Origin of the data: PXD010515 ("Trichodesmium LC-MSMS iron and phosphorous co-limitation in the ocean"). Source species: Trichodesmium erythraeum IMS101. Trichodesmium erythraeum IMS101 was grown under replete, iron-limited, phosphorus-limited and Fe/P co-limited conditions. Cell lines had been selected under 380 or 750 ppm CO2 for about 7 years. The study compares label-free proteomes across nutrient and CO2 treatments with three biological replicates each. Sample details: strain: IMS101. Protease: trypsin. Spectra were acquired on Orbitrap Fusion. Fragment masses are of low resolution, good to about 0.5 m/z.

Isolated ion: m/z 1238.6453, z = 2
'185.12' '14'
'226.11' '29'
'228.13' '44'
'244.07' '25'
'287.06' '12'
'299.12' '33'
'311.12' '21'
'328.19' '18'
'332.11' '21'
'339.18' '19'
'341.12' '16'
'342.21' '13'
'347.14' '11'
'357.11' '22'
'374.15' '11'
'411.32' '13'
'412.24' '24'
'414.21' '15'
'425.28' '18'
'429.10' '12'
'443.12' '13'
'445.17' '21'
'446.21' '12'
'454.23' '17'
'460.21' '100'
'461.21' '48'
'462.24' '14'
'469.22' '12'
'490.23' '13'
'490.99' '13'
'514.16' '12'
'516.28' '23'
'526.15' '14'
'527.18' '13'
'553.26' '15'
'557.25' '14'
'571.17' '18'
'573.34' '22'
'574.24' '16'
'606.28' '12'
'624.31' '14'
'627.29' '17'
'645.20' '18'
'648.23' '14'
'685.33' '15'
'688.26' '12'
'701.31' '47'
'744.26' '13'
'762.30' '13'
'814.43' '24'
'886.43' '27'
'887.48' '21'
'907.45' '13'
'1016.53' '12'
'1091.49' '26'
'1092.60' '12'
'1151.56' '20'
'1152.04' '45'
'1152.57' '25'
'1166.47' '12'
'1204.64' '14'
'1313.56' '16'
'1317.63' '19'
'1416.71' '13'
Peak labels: 226.11 = b2-18, 244.07 = b2, 332.11 = y3, 339.18 = b3-18, 357.11 = b3, 445.17 = y4, 516.28 = y5, 553.26 = b5-17, 627.29 = y6-17, 685.33 = b6, 701.31 = y7, 814.43 = y8, 1091.49 = y10, 1092.60 = y10 isotope, 1204.64 = y11, 1317.63 = y12, 1416.71 = y13
First choice: ENLVNDNNFVLINYLGQAIGQK
Confidence: 99%
Not ruled out: n/a
Modified residues: none; Mass error: +0.1 ppm; Intensity explained: 28%; Backbone bonds with an ion: 12 of 21; From protein: glutathione gamma-glutamylcysteinyltransferase (Tery_2472, Q111Z2); Location: 162-183; Species: Trichodesmium erythraeum; Precursor neutral mass: 2475.276 Da; Order not fixed by the main ion series: E1-N2, V4-D6, N7-F9, N13-Y14, G16-Q17, G20-K22